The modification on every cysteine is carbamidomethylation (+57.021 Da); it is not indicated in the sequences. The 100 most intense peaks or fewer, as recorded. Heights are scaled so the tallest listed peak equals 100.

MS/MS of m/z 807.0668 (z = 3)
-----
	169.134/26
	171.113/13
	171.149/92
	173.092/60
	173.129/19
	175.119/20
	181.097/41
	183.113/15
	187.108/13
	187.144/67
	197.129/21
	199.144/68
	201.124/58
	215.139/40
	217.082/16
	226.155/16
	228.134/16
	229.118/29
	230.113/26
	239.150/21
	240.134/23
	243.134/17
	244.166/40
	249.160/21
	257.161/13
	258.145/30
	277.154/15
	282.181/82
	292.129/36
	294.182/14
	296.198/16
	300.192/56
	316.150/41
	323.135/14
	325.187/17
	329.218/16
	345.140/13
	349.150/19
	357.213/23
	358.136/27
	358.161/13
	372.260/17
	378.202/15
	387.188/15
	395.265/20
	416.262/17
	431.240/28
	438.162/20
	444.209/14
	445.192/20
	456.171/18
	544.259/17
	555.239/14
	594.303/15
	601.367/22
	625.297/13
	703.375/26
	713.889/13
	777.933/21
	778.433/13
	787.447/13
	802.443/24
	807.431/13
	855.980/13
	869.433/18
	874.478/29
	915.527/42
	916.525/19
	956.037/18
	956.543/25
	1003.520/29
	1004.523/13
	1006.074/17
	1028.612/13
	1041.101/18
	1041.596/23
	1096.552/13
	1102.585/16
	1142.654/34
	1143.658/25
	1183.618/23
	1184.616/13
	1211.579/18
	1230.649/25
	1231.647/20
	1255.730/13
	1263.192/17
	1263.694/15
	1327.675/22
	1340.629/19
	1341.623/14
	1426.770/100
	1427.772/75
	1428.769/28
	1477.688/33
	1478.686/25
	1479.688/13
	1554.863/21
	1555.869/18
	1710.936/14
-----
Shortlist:
* TALSDIEVIHEDVQGAFYHFK 90%
Modifications: none
Chemical formula: C111H163N27O34
Precursor error: -2.9 ppm
Intensity explained: 11%
Bond coverage: 9 of 20
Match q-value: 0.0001
Source protein: Valine--tRNA ligase (valS, Q931Q1)
Location: 182-202
Order not shown by the fragments: T1-A2, L3-I9, V13-Q14, G15-F17, F20-K21
Fragment assignments: b2 (173.092), y2-NH3 (277.154), y2 (294.182), y3 (431.240), y4 (594.303), y7 (869.433), y9 (1096.552), y10 (1211.579), y11 (1340.629), y11 isotope (1341.623), y12 (1477.688), y12 isotope (1478.686), y12 2nd isotope (1479.688)
Likely also present: NDQINILVATDVAAR [z=2] - y1 (175.119), b3 (358.136), y4 (416.262), y7 (703.375), y8 (802.443), y9 (915.527), y10 (1028.612), y11 (1142.654), y12 (1255.730)

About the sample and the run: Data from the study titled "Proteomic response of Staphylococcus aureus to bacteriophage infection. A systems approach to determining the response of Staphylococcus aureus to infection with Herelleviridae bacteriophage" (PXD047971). The analysed material came from Staphylococcus aureus. Conditions of this sample: strain: SA191REV (sequence type 239); material: cells; medium: LB. The digest was prepared with trypsin. Instrument of acquisition: Q Exactive HF.